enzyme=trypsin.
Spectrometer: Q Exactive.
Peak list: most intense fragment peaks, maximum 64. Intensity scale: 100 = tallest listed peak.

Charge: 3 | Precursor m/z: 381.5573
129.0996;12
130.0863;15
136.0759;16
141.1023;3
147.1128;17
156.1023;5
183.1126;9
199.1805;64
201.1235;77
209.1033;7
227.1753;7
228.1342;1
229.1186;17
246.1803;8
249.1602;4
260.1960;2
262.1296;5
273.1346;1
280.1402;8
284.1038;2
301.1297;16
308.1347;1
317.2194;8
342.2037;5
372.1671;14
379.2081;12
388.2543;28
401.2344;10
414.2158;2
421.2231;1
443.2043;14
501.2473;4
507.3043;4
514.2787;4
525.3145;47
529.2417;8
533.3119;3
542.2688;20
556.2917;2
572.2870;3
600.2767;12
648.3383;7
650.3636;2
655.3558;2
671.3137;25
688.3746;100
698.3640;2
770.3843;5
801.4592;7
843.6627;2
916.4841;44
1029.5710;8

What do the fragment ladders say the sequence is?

The 3+ precursor ion, m/z 381.5573, has neutral mass 1141.650 Da.

y series, read from the C-terminus, starting from water plus a proton (19.018):
y1 147.1128: +128.0950 = K
y2 246.1803: +99.0675 = V
y3 317.2194: +71.0391 = A
y4 388.2543: +71.0349 = A
y5 525.3145: +137.0602 = H
y6 688.3746: +163.0601 = Y
y7 801.4592: +113.0846 = L/I
y8 916.4841: +115.0249 = D
y9 1029.5710: +113.0869 = L/I
Step from the last y ion to MH+: 113.09 = L/I

Start at 1.007 (a proton) and follow the b series from the N-terminus:
b2 227.1753: +226.1680 = perhaps L/I + L/I
b3 342.2037: +115.0284 = D

LIDIYHAAVK matches; calculated mass 1141.650 Da. The mass differences alone cannot distinguish L from I.

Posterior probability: 99%
Identified fragments: y(6)+ at 688.3746; ID-CO internal at 201.1235; a(2)+ at 199.1805; y(5)+ at 525.3145; y(8)+ at 916.4841; y(4)+ at 388.2543; y(1)+ at 147.1128; ID internal at 229.1186; imm Y at 136.0759; YH internal at 301.1297; y(1)-NH3+ at 130.0863; YHA internal at 372.1671; YHAA internal at 443.2043; HAAV internal at 379.2081; y(7)++ at 401.2344; HAA internal at 280.1402; y(9)+ at 1029.5710; y(3)+ at 317.2194; DIYH internal at 529.2417; y(2)+ at 246.1803; HA internal at 209.1033; y(7)+ at 801.4592; b(2)+ at 227.1753; b(3)+ at 342.2037; IYH internal at 414.2158; YH-CO internal at 273.1346